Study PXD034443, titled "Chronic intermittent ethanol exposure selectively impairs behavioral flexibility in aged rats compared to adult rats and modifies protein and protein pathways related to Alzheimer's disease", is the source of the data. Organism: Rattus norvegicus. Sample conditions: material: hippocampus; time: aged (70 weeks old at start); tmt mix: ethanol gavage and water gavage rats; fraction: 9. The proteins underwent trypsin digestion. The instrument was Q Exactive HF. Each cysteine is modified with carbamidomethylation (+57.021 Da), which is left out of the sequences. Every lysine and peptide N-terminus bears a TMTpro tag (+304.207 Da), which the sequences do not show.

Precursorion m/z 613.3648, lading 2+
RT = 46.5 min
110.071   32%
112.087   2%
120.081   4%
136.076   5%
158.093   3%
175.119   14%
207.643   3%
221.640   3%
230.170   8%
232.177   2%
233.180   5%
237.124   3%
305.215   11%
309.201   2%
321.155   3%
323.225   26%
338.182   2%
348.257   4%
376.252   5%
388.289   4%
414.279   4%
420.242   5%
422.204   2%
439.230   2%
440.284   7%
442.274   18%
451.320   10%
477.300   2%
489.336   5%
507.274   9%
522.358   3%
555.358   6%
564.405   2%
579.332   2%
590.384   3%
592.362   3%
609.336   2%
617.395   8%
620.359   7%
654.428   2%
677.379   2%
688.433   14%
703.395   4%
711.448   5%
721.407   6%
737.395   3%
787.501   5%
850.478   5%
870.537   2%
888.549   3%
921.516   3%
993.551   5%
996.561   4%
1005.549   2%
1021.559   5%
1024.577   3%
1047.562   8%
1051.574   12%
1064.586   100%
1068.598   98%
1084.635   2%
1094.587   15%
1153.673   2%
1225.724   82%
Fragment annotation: {"immonium R-NH3": 112.087, "immonium Y": 136.076, "y1-NH3": 158.093, "y1": 175.119, "intact tag": 305.215, "y2-NH3": 321.155, "y2": 338.182, "a1": 348.257, "b1": 376.252, "y3-NH3": 422.204, "y3": 439.230, "b2": 489.336, "y5": 609.336, "b3": 617.395, "b4": 688.433, "y6": 737.395, "b5": 787.501, "y7": 850.478, "b6-H2O": 870.537, "b6": 888.549, "precursor": 1225.724}
Call: ALQAVTYR
Conf.: 0.90
Monoisotopic mass: 1224.7151 Da | Precursor error: -0.1 ppm | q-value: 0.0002 | Source protein: F-box protein 41 (Fbxo41, A0A0G2K9A9) | Protein's organism: Rattus norvegicus | Observed mass: 1224.715 Da | Stretches of unproven order: none